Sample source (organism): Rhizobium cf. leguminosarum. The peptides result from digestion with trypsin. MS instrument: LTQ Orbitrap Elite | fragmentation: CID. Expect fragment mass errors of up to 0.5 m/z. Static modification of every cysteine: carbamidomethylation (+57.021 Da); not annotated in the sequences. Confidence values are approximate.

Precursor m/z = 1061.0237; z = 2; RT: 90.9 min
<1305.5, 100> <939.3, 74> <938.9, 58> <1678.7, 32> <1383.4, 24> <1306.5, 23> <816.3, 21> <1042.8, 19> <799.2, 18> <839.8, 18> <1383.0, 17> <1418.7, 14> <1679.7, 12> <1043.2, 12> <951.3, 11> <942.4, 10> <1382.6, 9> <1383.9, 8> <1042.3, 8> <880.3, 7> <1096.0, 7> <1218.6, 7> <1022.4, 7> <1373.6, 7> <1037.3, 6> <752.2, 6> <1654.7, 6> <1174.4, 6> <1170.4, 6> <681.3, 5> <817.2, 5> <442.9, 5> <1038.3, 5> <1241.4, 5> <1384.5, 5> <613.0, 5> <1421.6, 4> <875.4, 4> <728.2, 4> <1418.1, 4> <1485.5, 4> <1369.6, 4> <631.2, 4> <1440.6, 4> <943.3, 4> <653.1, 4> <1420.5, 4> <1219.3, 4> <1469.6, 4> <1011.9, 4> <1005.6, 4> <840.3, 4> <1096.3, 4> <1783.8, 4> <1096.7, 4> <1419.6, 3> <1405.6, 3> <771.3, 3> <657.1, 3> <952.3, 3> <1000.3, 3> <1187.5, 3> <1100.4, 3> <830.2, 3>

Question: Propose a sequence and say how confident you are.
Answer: AADNAPYLPWAAQATLEYR, probability 0.99

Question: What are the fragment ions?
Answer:
681.3,y5
752.2,y6 +A
880.3,y7 +Q
951.3,y8 +A
1022.4,y9 +A
1305.5,y11 +PW
1418.7,y12 +L
1678.7,y14 +PY
839.8,y14 2+
875.4,y15 2+ +A
816.3,b8
1170.4,b11 +PWA
1241.4,b12 +A
1369.6,b13 +Q
1440.6,b14 +A
1654.7,b16 +TL
1783.8,b17 +E
799.2,b8-NH3
817.2,b8 isotope
952.3,y8 isotope
1306.5,y11 isotope
1419.6,y12 isotope
1679.7,y14 isotope

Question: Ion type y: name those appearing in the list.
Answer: y5, y6, y7, y8, y9, y11, y12, y14 and y15.